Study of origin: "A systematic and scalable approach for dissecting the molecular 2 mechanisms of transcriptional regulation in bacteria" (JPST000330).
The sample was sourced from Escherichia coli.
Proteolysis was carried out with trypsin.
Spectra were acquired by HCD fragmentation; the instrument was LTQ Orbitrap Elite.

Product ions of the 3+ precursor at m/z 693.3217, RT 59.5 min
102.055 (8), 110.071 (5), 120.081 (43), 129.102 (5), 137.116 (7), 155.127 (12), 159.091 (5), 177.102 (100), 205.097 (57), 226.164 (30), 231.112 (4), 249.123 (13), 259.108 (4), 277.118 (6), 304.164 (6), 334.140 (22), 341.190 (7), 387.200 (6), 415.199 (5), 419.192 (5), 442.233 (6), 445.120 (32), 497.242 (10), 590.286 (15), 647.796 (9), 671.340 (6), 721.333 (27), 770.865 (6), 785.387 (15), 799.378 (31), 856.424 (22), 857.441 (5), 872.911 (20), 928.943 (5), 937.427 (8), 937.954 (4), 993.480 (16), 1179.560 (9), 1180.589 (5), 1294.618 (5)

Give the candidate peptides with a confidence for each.
GFEFGVFDWHANGTATDAK[+8.0142]
Confidence: firm, 99%
Competing matches: nothing close

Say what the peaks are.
[(155.127, "y1"), (226.164, "y2"), (341.190, "y3"), (442.233, "y4"), (671.340, "y7"), (785.387, "y8"), (856.424, "y9"), (993.480, "y10"), (497.242, "y10^2"), (1179.560, "y11"), (590.286, "y11^2"), (647.796, "y12^2"), (721.333, "y13^2"), (770.865, "y14^2"), (799.378, "y15^2"), (872.911, "y16^2"), (937.427, "y17^2"), (205.097, "b2"), (334.140, "b3"), (137.116, "y1-H2O"), (177.102, "a2"), (249.123, "internal FE-CO"), (259.108, "internal FE-H2O"), (277.118, "internal FE"), (304.164, "internal FGV"), (419.192, "internal GVFD"), (102.055, "immonium E"), (110.071, "immonium H"), (120.081, "immonium F"), (159.091, "immonium W")]